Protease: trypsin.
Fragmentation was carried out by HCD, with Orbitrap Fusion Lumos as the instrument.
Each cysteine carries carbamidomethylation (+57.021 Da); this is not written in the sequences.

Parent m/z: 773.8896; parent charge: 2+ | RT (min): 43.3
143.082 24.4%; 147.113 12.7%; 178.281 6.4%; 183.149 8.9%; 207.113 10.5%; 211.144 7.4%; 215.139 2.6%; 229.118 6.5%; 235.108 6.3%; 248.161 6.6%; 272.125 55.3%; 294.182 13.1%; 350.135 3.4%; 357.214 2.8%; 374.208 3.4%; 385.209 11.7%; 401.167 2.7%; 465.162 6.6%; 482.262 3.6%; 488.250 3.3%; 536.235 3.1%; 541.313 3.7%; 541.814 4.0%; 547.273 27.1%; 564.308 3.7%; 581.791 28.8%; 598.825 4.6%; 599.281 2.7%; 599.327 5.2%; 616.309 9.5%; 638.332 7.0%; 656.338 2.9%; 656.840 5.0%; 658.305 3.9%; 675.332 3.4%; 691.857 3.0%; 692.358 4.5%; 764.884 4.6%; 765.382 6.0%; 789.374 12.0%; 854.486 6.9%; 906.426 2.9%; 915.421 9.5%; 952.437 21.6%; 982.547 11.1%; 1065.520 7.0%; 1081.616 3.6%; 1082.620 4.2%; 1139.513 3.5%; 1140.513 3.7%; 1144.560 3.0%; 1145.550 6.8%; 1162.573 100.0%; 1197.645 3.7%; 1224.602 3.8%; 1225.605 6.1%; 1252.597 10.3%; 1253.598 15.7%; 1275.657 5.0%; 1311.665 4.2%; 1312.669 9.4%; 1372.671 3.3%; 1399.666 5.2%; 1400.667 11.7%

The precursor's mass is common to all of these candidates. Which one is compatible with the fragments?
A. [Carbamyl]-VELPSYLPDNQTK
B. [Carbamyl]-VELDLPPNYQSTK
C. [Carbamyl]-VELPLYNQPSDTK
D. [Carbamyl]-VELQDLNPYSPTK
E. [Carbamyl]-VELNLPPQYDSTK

Answer: C ([Carbamyl]-VELPLYNQPSDTK).

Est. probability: 85%
What each peak is:
m/z 143.08: b1
m/z 147.11: y1
m/z 183.15: internal LP-CO
m/z 211.14: internal LP
m/z 248.16: y2
m/z 272.13: b2
m/z 357.21: a3
m/z 374.21: internal PLY
m/z 385.21: b3
m/z 401.17: internal PSDT
m/z 482.26: b4
m/z 488.25: internal PLYN
m/z 547.27: y5
m/z 581.79: y10++
m/z 616.31: internal PLYNQ
m/z 638.33: y11++
m/z 658.31: y6-NH3
m/z 675.33: y6
m/z 764.88: parent-H2O++
m/z 765.38: parent-NH3++
m/z 789.37: y7
m/z 952.44: y8
m/z 1065.52: y9
m/z 1144.56: y10-H2O
m/z 1145.55: y10-NH3
m/z 1162.57: y10
m/z 1275.66: y11
m/z 1372.67: a12
m/z 1400.67: b12